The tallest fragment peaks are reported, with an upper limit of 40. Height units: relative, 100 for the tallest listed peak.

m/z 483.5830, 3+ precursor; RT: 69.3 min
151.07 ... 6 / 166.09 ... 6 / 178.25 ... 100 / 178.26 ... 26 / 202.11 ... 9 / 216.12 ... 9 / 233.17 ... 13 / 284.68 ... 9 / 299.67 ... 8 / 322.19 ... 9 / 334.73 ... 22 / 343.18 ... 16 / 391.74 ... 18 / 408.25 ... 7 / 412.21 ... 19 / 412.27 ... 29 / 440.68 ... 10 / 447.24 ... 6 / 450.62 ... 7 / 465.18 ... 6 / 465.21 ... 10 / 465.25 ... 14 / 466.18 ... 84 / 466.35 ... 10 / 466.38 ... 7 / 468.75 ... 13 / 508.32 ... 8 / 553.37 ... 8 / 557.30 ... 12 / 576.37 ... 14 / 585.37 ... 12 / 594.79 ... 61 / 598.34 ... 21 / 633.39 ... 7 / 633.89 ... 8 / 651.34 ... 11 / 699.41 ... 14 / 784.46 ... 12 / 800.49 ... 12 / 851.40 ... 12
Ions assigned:
598.34,y4
299.67,y4²⁺
594.79,y9²⁺
651.34,y10²⁺
851.40,b7
233.17,a2
Candidates, best first: {"FLDRDGFLFRY": "75%", "FIDRDGFLFRY": "15%"}
I/L variants: identical fragment masses.
Neutral mass: 1447.727 Da

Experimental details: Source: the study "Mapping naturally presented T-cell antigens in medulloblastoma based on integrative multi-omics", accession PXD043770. This sample is of Homo sapiens origin. Conditions of this sample: material: brain tumor tissue; clinical group: medulloblastoma; extract: HLA class I immunoprecipitation (W6/32). Prep note: protease digestion skipped. Data were collected with CID fragmentation on Orbitrap Fusion Lumos.